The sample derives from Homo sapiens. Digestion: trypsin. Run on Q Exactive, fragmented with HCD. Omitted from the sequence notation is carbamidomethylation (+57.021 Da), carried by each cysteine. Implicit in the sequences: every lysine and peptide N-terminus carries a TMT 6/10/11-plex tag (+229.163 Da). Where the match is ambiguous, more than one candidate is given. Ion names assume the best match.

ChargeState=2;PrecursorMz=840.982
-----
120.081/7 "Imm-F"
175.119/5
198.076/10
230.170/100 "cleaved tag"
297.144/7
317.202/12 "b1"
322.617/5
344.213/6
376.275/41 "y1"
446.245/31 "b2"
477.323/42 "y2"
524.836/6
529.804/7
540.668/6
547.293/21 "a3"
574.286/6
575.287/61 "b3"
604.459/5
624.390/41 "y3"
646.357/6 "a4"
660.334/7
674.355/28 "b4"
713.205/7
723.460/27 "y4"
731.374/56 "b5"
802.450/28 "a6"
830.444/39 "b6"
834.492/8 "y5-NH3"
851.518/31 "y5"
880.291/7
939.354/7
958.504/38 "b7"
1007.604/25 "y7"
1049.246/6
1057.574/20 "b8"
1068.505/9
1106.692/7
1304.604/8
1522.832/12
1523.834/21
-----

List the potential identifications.
SEEVGVQVFTK [99%]

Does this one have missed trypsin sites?
No, none.

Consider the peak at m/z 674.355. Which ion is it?
m/z 674.355 is labelled b4, which refers to the first 4 residues (SEEV), charge 1+.

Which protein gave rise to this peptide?
Transforming growth factor-beta receptor-associated protein 1 (TGFBRAP1, Q8WUH2), residues 553 to 563.

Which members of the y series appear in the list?
y1, y2, y3, y4, y5 and y7.